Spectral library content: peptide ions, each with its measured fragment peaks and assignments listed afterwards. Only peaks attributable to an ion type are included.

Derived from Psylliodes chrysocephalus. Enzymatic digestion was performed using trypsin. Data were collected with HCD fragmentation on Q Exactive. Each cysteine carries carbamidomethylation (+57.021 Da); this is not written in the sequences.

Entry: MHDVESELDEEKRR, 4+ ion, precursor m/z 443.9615
175.1190	23	y1
189.0870	10	internal ES-CO
217.0813	9	internal ES
269.1058	22	b2
359.2035	39	y5++
384.1337	36	b3
416.7164	70	y6++
455.2057	10	a4
473.2590	100	y7++
483.2024	32	b4
528.7765	20	y8-H2O++
537.7806	28	y8++
581.2959	64	y9++
612.2426	16	b5
681.2648	11	b6-H2O
P(correct): 0.99

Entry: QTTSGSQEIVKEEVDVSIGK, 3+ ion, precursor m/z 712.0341
147.1130	18	y1
202.1185	14	a2
204.1343	48	y2
212.1031	15	b2-H2O
213.0867	16	b2-NH3
230.1127	25	b2
317.2179	19	y3
404.2487	22	y4
503.3174	24	y5
552.3027	22	y10++
706.0311	100	precursor-H2O+++
830.4396	16	y15++
858.9531	53	y16++
902.4689	55	y17++
952.9963	38	y18++
975.4940	28	y9
1013.4812	17	b10-H2O
1103.5916	18	y10
1202.6498	14	y11
P(correct): 0.99

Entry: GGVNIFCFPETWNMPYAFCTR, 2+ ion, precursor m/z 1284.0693
200.1394	6	internal NI-CO
214.1187	9	b3
228.1344	8	internal NI
308.1056	5	internal FC
328.1610	18	b4
413.2502	13	a5
424.2170	11	b5-NH3
436.1966	13	y3
441.2455	15	b5
571.2861	6	b6-NH3
583.2657	13	y4
588.3143	9	b6
654.3038	9	y5
748.3477	8	b7
867.4188	5	a8
878.3854	6	b8-NH3
895.4101	9	b8
914.4177	53	y7
1159.5020	17	y9
1345.5809	14	y10
1446.6248	14	y11
1575.6732	6	y12
1672.7234	100	y13
1819.7938	25	y14
1979.8328	21	y15
2126.8916	17	y16
P(correct): 0.99